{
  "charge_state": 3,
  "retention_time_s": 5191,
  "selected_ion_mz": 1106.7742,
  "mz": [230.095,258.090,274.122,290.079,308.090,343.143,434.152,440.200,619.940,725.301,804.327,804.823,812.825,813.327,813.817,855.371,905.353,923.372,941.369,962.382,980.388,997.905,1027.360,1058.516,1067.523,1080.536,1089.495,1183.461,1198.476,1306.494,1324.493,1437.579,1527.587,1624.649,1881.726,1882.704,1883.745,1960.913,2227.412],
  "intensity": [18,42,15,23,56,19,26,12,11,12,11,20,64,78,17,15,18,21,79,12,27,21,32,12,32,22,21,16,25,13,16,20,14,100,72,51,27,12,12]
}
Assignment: LC[+57.0215]C[+57.0215]PSGTFGPSC[+57.0215]LPC[+57.0215]PGGTERPC[+57.0215]GGYGQC[+57.0215]E
Certainty: probable, 90%
Molecular formula: C134H204N40O47S6
Calculated monoisotopic mass: 3317.3127 Da
Precursor mass error: -3.6 ppm
Backbone bonds with an ion: 11 of 29
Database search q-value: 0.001
Protein match: protein disulfide-isomerase (Creld1, G3GX32)
Protein positions: 141-170
Peptide ends: one end was not made by the enzyme
Order taken from the database: L1-C2, P4-F8, P10-C12, P14-C15, G17-E20, P22-Q28, C29-E30
Annotated peaks: 308.090 y2 | 1027.360 y9 | 1183.461 y10 | 1527.587 y14 | 1624.649 y15 | 812.825 y15²⁺ | 1881.726 y17 | 941.369 y17²⁺ | 997.905 y18²⁺ | 1198.476 y22²⁺ | 274.122 b2 | 434.152 b3 | 923.372 b8 | 980.388 b9 | 1324.493 b12 | 1437.579 b13 | 290.079 y2-H2O | 905.353 b8-H2O | 962.382 b9-H2O | 1306.494 b12-H2O | 230.095 int C[+57.0215]P-CO | 258.090 int C[+57.0215]P | 813.327 y15²⁺ 13C

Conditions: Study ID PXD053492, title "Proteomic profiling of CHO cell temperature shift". Source species: Cricetulus griseus. Recorded for this sample: strain: CHO-K1 (monoclonal antibody producing); material: cells; medium: SFM-II; treatment: temperature shift to 31 °C. Digestion: trypsin. Acquired on Orbitrap Eclipse with HCD.